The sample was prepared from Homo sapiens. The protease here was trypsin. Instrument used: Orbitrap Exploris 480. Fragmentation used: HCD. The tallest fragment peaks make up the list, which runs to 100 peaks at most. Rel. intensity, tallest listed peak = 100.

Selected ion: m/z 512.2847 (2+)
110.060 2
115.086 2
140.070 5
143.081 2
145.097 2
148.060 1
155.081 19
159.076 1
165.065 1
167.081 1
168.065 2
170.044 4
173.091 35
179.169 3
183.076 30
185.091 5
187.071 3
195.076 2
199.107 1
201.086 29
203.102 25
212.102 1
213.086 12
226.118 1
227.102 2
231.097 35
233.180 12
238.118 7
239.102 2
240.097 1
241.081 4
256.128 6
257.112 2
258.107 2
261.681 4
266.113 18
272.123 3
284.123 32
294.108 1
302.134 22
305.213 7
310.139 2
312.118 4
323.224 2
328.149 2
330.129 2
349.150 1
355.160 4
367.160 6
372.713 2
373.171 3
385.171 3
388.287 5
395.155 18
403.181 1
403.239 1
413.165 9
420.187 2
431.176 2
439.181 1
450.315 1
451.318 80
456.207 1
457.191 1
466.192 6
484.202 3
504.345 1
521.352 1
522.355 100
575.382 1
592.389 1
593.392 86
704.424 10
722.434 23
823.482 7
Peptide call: EATEAAK[TMTpro]
Estimated confidence: firm
Other contenders: none in contention
PTMs: a TMTpro tag on K7
Mass error: -2.0 ppm
Backbone bonds with an ion: 5 of 6
From protein: Alpha-2-HS-glycoprotein (AHSG, P02765)
Protein positions: 212-218
Species: Homo sapiens
Precursor neutral mass: 1022.555 Da
Order not fixed by the main ion series: E1-A2
Assigned peaks: 451.318 = y1, 522.355 = y2, 593.392 = y3, 722.434 = y4, 823.482 = y5, 201.086 = b2, 302.134 = b3, 431.176 = b4, 504.345 = y2-H2O, 575.382 = y3-H2O, 704.424 = y4-H2O, 403.239 = y5-H2O^2, 183.076 = b2-H2O, 284.123 = b3-H2O, 413.165 = b4-H2O, 484.202 = b5-H2O, 173.091 = a2, 403.181 = a4, 115.086 = AA-CO internal, 143.081 = AA internal, 203.102 = TE-CO internal, 213.086 = TE-H2O internal, 231.097 = TE internal, 272.123 = EAA internal, 373.171 = ATEA internal, 305.213 = whole tag